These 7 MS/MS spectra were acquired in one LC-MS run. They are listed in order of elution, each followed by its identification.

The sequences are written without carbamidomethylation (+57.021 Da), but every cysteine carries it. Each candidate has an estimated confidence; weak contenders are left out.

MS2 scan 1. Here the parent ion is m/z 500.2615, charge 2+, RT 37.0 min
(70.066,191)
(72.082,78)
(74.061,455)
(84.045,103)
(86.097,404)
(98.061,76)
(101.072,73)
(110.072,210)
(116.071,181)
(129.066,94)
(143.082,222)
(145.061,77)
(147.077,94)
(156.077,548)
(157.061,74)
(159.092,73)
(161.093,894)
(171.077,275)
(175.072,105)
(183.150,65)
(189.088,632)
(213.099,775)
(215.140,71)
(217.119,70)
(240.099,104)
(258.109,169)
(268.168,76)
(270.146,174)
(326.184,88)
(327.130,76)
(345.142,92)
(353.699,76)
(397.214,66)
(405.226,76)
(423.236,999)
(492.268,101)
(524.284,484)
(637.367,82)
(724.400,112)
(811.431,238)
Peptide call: TSSSLTPIGH - 0.99
Calculated monoisotopic mass: 998.5033 Da
Explained intensity: 82%
Protein's organism: Homo sapiens
Observed mass: 998.508 Da
Stretches of unproven order: T1-S2
Matched peaks:
(70.066,191) = immonium P
(72.082,78) = ?
(74.061,455) = a(1)
(84.045,103) = ?
(86.097,404) = immonium L/I
(98.061,76) = ?
(101.072,73) = ?
(110.072,210) = immonium H
(116.071,181) = ?
(129.066,94) = ?
(143.082,222) = ?
(145.061,77) = ?
(147.077,94) = internal SS-CO
(156.077,548) = y(1)
(157.061,74) = internal SS-H2O
(159.092,73) = ?
(161.093,894) = a(2)
(171.077,275) = b(2)-H2O
(175.072,105) = internal SS
(183.150,65) = ?
(189.088,632) = b(2)
(213.099,775) = y(2)
(215.140,71) = internal LT
(217.119,70) = ?
(240.099,104) = ?
(258.109,169) = b(3)-H2O
(268.168,76) = internal PIG
(270.146,174) = ?
(326.184,88) = y(3)
(327.130,76) = ?
(345.142,92) = b(4)-H2O
(353.699,76) = y(7)-H2O++
(397.214,66) = y(8)-H2O++
(405.226,76) = y(4)-H2O
(423.236,999) = y(4)
(492.268,101) = ?
(524.284,484) = y(5)
(637.367,82) = y(6)
(724.400,112) = y(7)
(811.431,238) = y(8)

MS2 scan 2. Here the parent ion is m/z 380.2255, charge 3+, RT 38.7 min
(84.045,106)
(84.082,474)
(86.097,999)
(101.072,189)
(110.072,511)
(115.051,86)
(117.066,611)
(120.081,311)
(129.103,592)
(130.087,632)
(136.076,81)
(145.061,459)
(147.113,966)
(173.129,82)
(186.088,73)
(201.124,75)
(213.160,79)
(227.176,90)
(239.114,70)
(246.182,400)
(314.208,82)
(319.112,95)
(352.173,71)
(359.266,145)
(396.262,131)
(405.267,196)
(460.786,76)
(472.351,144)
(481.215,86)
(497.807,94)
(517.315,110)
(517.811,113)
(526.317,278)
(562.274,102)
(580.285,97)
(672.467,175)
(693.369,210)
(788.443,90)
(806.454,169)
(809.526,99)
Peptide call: SGGQHTVLLVK - 0.99
Calculated monoisotopic mass: 1137.6506 Da
Explained intensity: 86%
Protein's organism: Homo sapiens
Observed mass: 1137.655 Da
Stretches of unproven order: G3-Q4, T6-V7
Matched peaks:
(84.045,106) = immonium Q-NH3
(84.082,474) = immonium K-NH3
(86.097,999) = immonium L/I
(101.072,189) = immonium Q
(110.072,511) = immonium H
(115.051,86) = internal GG
(117.066,611) = a(2)
(120.081,311) = ?
(129.103,592) = y(1)-H2O
(130.087,632) = y(1)-NH3
(136.076,81) = ?
(145.061,459) = b(2)
(147.113,966) = y(1)
(173.129,82) = internal TV-CO
(186.088,73) = internal GQ
(201.124,75) = internal TV
(213.160,79) = internal VL
(227.176,90) = internal LL
(239.114,70) = internal HT
(246.182,400) = y(2)
(314.208,82) = internal TVL
(319.112,95) = ?
(352.173,71) = ?
(359.266,145) = y(3)
(396.262,131) = y(7)-H2O++
(405.267,196) = y(7)++
(460.786,76) = y(8)-NH3++
(472.351,144) = y(4)
(481.215,86) = ?
(497.807,94) = y(9)++
(517.315,110) = y(10)-H2O++
(517.811,113) = y(10)-H2O++ iso1
(526.317,278) = y(10)++
(562.274,102) = ?
(580.285,97) = ?
(672.467,175) = y(6)
(693.369,210) = ?
(788.443,90) = ?
(806.454,169) = ?
(809.526,99) = y(7)

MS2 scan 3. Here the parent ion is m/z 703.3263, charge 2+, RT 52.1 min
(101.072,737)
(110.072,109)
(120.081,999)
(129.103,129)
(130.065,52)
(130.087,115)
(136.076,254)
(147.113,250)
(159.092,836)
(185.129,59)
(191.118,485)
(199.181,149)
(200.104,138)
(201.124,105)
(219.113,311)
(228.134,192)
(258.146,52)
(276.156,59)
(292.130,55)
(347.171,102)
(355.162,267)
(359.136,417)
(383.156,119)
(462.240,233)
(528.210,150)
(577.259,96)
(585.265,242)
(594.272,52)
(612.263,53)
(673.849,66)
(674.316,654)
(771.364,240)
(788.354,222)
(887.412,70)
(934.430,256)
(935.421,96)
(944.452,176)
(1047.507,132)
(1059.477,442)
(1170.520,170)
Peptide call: FAQN(deam)GVNPDWEK - 0.99
Calculated monoisotopic mass: 1404.6310 Da
Explained intensity: 71%
Protein's organism: Homo sapiens
Observed mass: 1404.638 Da
Stretches of unproven order: F1-A2, G5-V6
Matched peaks:
(101.072,737) = immonium Q
(110.072,109) = ?
(120.081,999) = immonium F
(129.103,129) = y(1)-H2O
(130.065,52) = ?
(130.087,115) = y(1)-NH3
(136.076,254) = ?
(147.113,250) = y(1)
(159.092,836) = immonium W
(185.129,59) = ?
(191.118,485) = a(2)
(199.181,149) = ?
(200.104,138) = internal AQ
(201.124,105) = ?
(219.113,311) = b(2)
(228.134,192) = ?
(258.146,52) = y(2)-H2O
(276.156,59) = y(2)
(292.130,55) = ?
(347.171,102) = b(3)
(355.162,267) = ?
(359.136,417) = ?
(383.156,119) = ?
(462.240,233) = y(3)
(528.210,150) = internal PDWE
(577.259,96) = y(4)
(585.265,242) = y(10)-H2O++
(594.272,52) = y(10)++
(612.263,53) = ?
(673.849,66) = ?
(674.316,654) = y(5)
(771.364,240) = ?
(788.354,222) = y(6)
(887.412,70) = ?
(934.430,256) = ?
(935.421,96) = ?
(944.452,176) = y(8)
(1047.507,132) = ?
(1059.477,442) = y(9)
(1170.520,170) = y(10)-NH3

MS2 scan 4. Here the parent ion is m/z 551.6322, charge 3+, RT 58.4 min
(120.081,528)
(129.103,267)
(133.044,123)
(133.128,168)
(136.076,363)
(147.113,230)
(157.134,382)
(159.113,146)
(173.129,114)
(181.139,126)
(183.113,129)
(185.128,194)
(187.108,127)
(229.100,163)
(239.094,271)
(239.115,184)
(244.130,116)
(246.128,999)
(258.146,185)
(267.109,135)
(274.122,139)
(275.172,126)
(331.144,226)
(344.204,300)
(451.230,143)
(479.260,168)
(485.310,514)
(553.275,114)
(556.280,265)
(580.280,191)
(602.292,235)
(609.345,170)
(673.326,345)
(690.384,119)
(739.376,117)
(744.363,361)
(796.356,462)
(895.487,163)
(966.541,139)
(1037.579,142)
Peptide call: CLGVSVAASSHVPIQK - 0.99
Calculated monoisotopic mass: 1651.8716 Da
Explained intensity: 35%
Protein's organism: Homo sapiens
Observed mass: 1651.875 Da
Stretches of unproven order: C1-L2, V4-V6, A8-V12, P13-I14
Matched peaks:
(120.081,528) = ?
(129.103,267) = y(1)-H2O
(133.044,123) = a(1)
(133.128,168) = ?
(136.076,363) = ?
(147.113,230) = y(1)
(157.134,382) = ?
(159.113,146) = ?
(173.129,114) = ?
(181.139,126) = ?
(183.113,129) = ?
(185.128,194) = ?
(187.108,127) = ?
(229.100,163) = ?
(239.094,271) = ?
(239.115,184) = ?
(244.130,116) = internal GVS
(246.128,999) = a(2)
(258.146,185) = y(2)-NH3
(267.109,135) = ?
(274.122,139) = b(2)
(275.172,126) = y(2)
(331.144,226) = b(3)
(344.204,300) = ?
(451.230,143) = ?
(479.260,168) = ?
(485.310,514) = y(4)
(553.275,114) = ?
(556.280,265) = ?
(580.280,191) = ?
(602.292,235) = ?
(609.345,170) = ?
(673.326,345) = ?
(690.384,119) = y(14)++
(739.376,117) = ?
(744.363,361) = ?
(796.356,462) = ?
(895.487,163) = ?
(966.541,139) = y(9)
(1037.579,142) = y(10)

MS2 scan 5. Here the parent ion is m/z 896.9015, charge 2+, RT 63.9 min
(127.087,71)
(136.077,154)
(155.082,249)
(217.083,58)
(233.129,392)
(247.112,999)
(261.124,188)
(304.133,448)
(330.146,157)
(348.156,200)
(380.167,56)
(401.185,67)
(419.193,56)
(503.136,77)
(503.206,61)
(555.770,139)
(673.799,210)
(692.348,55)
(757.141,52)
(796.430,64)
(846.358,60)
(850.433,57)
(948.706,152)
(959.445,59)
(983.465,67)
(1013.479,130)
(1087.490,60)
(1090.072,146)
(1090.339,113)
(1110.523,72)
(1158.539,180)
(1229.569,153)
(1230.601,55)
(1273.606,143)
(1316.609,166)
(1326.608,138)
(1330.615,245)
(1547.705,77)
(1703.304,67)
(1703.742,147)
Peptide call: TDPYSAAQLHNQYGPM - 0.99
Calculated monoisotopic mass: 1791.7886 Da
Explained intensity: 63%
Protein's organism: Homo sapiens
Observed mass: 1791.788 Da
Stretches of unproven order: T1-D2, P3-Y4, A7-Q8, H10-Q12, P15-M16
Matched peaks:
(127.087,71) = internal GP-CO
(136.077,154) = immonium Y
(155.082,249) = internal GP
(217.083,58) = b(2)
(233.129,392) = internal PY-CO
(247.112,999) = y(2)
(261.124,188) = internal PY
(304.133,448) = y(3)
(330.146,157) = internal PYS-H2O
(348.156,200) = internal PYS
(380.167,56) = internal HNQ
(401.185,67) = ?
(419.193,56) = internal PYSA
(503.136,77) = ?
(503.206,61) = ?
(555.770,139) = ?
(673.799,210) = ?
(692.348,55) = ?
(757.141,52) = ?
(796.430,64) = ?
(846.358,60) = y(7)
(850.433,57) = ?
(948.706,152) = ?
(959.445,59) = y(8)
(983.465,67) = ?
(1013.479,130) = ?
(1087.490,60) = ?
(1090.072,146) = ?
(1090.339,113) = ?
(1110.523,72) = ?
(1158.539,180) = y(10)
(1229.569,153) = y(11)
(1230.601,55) = ?
(1273.606,143) = ?
(1316.609,166) = y(12)
(1326.608,138) = b(12)
(1330.615,245) = ?
(1547.705,77) = ?
(1703.304,67) = ?
(1703.742,147) = ?

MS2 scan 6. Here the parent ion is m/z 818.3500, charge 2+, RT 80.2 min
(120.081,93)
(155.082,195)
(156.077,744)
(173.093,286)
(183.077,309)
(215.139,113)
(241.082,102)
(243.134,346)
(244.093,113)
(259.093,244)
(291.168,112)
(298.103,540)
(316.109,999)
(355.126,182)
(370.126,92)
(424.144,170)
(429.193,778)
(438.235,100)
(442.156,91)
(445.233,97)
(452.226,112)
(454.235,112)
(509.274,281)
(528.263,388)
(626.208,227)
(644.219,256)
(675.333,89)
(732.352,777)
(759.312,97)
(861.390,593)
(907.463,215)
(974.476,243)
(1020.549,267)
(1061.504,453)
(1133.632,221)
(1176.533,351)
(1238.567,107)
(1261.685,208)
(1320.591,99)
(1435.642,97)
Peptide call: EADGSDSLEGFVLCH - 0.99
Calculated monoisotopic mass: 1634.6883 Da
Explained intensity: 73%
Observed mass: 1634.685 Da
Stretches of unproven order: E1-A2, G4-S5
Matched peaks:
(120.081,93) = immonium F
(155.082,195) = ?
(156.077,744) = y(1)
(173.093,286) = a(2)
(183.077,309) = b(2)-H2O
(215.139,113) = internal LE-CO
(241.082,102) = ?
(243.134,346) = internal LE
(244.093,113) = internal ADG
(259.093,244) = ?
(291.168,112) = ?
(298.103,540) = b(3)-H2O
(316.109,999) = b(3)
(355.126,182) = b(4)-H2O
(370.126,92) = ?
(424.144,170) = ?
(429.193,778) = y(3)
(438.235,100) = ?
(442.156,91) = b(5)-H2O
(445.233,97) = ?
(452.226,112) = ?
(454.235,112) = ?
(509.274,281) = ?
(528.263,388) = y(4)
(626.208,227) = ?
(644.219,256) = b(7)-H2O
(675.333,89) = y(5)
(732.352,777) = y(6)
(759.312,97) = ?
(861.390,593) = y(7)
(907.463,215) = ?
(974.476,243) = y(8)
(1020.549,267) = ?
(1061.504,453) = y(9)
(1133.632,221) = ?
(1176.533,351) = y(10)
(1238.567,107) = ?
(1261.685,208) = ?
(1320.591,99) = b(13)
(1435.642,97) = y(13)

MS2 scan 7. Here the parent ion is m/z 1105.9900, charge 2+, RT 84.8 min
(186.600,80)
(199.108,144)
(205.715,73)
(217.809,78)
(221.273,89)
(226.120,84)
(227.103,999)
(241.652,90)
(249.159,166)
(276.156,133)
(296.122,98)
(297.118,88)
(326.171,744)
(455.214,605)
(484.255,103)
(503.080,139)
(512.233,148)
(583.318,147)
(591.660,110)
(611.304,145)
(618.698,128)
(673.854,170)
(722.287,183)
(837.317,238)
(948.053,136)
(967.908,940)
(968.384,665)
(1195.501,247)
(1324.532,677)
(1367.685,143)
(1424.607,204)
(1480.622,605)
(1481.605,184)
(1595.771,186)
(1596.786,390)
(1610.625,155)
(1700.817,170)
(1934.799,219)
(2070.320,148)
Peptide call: YIPEVEGVEQVMDDESDEK - 0.90
Calculated monoisotopic mass: 2209.9573 Da
Explained intensity: 49%
Protein's organism: Homo sapiens
Observed mass: 2209.965 Da
Stretches of unproven order: Y1-I2, P3-E6, G7-V8, Q10-M12, D14-D17, E18-K19
Matched peaks:
(186.600,80) = ?
(199.108,144) = ?
(205.715,73) = ?
(217.809,78) = ?
(221.273,89) = ?
(226.120,84) = ?
(227.103,999) = ?
(241.652,90) = ?
(249.159,166) = a(2)
(276.156,133) = y(2)
(296.122,98) = ?
(297.118,88) = ?
(326.171,744) = internal PEV
(455.214,605) = internal PEVE
(484.255,103) = ?
(503.080,139) = ?
(512.233,148) = ?
(583.318,147) = ?
(591.660,110) = ?
(611.304,145) = internal PEVEGV
(618.698,128) = ?
(673.854,170) = ?
(722.287,183) = y(6)
(837.317,238) = y(7)
(948.053,136) = ?
(967.908,940) = y(17)++
(968.384,665) = ?
(1195.501,247) = y(10)
(1324.532,677) = y(11)
(1367.685,143) = ?
(1424.607,204) = ?
(1480.622,605) = y(13)
(1481.605,184) = ?
(1595.771,186) = ?
(1596.786,390) = ?
(1610.625,155) = ?
(1700.817,170) = ?
(1934.799,219) = y(17)
(2070.320,148) = ?

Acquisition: Sample: Homo sapiens. Experimental condition: material: cultured cells; fraction: HILIC fraction 10. Fragmentation used: HCD.